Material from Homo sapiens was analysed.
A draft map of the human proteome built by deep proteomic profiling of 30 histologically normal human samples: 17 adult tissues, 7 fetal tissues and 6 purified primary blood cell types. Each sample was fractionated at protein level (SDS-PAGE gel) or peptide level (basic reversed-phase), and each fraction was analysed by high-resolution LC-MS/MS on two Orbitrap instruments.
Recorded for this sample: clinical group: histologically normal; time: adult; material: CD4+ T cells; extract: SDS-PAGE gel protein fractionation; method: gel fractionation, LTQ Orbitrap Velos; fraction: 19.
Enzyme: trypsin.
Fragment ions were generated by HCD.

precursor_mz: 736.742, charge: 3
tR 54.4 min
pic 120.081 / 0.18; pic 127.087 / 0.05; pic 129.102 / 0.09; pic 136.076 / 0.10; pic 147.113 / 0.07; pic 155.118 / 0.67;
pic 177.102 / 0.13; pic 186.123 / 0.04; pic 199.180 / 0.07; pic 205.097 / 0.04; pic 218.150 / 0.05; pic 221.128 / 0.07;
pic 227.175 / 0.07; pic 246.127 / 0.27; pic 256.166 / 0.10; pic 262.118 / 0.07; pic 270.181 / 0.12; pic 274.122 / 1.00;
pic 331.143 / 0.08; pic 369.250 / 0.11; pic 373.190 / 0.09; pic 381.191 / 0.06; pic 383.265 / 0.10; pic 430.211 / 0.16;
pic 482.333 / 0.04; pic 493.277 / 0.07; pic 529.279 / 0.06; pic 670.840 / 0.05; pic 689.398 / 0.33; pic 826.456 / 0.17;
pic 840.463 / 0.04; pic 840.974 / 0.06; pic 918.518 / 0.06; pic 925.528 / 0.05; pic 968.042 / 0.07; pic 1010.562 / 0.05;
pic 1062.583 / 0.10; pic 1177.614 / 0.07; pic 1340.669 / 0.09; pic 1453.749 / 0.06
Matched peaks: 147.113 [y1 +K]; 218.150 [y2 +A]; 493.277 [y5 +GAF]; 689.398 [y7 +PV]; 826.456 [y8 +H]; 925.528 [y9 +V]; 1062.583 [y10 +H]; 1177.614 [y11 +D]; 1340.669 [y12 +Y]; 670.840 [y12(2+)]; 1453.749 [y13 +L]; 840.463 [y15(2+) +II]; 918.518 [y17(2+) +GV]; 968.042 [y18(2+) +V]; 274.122 [b2 +(+43.01)-VM]; 373.190 [b3 +V]; 430.211 [b4 +G]; 529.279 [b5 +V]; 129.102 [y1-H2O]; 246.127 [a2]; 199.180 [internal-II-CO]; 227.175 [internal-II]; 256.166 [internal-VGV]; 270.181 [internal-GVI]; 369.250 [internal-VGVI]; 383.265 [internal-GVII]; 120.081 [immonium F]; 136.076 [immonium Y]
Assignment: (+43.01)-VMVGVIILYDHVHPVGAFAK (99%)
Formula: C104H162N26O25S
Cleavages seen: 14 of 19
Species: Homo sapiens
Stretches of unproven order: V1-M2, P14-V15, G16-F18